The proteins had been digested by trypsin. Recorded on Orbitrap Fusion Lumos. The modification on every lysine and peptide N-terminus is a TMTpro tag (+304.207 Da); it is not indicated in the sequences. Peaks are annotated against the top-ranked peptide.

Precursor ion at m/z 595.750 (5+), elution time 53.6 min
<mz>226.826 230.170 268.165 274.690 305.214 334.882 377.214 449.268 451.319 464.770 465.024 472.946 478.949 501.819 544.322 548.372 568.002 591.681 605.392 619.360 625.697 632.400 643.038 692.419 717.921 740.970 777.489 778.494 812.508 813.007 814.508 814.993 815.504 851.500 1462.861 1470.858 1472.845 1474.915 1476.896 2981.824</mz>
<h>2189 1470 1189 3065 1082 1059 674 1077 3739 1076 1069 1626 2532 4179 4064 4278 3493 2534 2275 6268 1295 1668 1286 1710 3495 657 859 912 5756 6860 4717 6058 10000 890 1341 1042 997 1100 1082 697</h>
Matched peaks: 451.319 y1 +K, 548.372 y2 +P, 274.690 y2^2, 605.392 y3 +G, 692.419 y4 +S, 501.819 b4^2, 334.882 b4^3, 717.921 b8^2, 478.949 b8^3, 544.322 b10^3 +PV, 851.500 b11^2 +A, 568.002 b11^3, 591.681 b12^3 +A, 268.165 int(APV), 305.214 whole tag
Peptide call: GHAKPYTAPVAATAPVAASGPK (0.90)
Chemical formula: C117[13C]21H223N29[15N]6O36; Calculated monoisotopic mass: 2973.7222 Da; Intensity explained: 39%; Measured neutral mass: 2973.714 Da